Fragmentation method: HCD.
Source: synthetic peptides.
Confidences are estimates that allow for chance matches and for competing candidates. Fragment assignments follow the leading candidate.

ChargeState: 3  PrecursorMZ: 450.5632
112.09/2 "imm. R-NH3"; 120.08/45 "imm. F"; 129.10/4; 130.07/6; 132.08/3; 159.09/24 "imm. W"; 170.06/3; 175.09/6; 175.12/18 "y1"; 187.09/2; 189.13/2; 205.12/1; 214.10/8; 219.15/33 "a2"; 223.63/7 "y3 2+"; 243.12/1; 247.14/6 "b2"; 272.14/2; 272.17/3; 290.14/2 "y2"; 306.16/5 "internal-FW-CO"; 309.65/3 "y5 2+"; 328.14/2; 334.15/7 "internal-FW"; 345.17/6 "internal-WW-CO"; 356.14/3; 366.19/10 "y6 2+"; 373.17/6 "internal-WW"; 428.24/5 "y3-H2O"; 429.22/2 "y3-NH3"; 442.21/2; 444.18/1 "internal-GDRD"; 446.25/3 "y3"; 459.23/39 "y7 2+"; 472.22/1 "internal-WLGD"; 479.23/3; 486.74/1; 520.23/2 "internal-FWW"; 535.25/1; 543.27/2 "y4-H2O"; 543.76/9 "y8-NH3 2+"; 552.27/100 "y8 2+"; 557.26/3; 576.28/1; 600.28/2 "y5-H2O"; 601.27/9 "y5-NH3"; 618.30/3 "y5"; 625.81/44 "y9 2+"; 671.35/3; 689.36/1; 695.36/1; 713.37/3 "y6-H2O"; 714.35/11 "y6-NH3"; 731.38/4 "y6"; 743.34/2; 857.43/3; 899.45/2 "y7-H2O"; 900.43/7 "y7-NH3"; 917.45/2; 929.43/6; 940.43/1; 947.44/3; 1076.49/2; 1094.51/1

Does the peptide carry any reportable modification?
No, there is none to report.

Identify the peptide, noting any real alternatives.
VFWWLGDRDR
P(correct): 99%